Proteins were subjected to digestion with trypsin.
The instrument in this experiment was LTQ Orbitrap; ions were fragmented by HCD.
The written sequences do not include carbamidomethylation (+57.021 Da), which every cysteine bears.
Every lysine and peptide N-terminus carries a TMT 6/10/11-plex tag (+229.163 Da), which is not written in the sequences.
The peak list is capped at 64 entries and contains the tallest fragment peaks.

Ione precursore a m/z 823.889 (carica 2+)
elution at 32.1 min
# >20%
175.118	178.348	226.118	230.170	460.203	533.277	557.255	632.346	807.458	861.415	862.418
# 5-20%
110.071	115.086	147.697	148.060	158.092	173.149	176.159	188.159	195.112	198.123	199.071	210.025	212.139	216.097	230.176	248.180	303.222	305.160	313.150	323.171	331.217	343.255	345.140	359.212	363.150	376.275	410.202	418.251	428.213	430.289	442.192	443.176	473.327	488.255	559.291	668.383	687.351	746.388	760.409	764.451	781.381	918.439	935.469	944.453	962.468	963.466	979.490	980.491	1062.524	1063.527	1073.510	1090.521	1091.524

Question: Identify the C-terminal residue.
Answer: Residue: glutamate (E).

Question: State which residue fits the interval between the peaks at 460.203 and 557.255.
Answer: Taking the difference yields 97.052, in agreement with proline (P), residue mass 97.053.

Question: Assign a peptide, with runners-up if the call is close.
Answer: TSDVNDTQPPQSE, 0.99

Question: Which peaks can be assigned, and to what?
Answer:
* 148.060 = y1
* 230.170 = tag ion
* 303.222 = a1
* 313.150 = int PQS
* 323.171 = int QPP
* 331.217 = b1
* 345.140 = y3-H2O
* 363.150 = y3
* 410.202 = int PPQS
* 418.251 = b2
* 442.192 = y4-H2O
* 443.176 = y4-NH3
* 460.203 = y4
* 533.277 = b3
* 557.255 = y5
* 632.346 = b4
* 746.388 = b5
* 861.415 = b6
* 862.418 = b6 13C
* 944.453 = b7-H2O
* 962.468 = b7
* 963.466 = b7 13C
* 1062.524 = a8
* 1090.521 = b8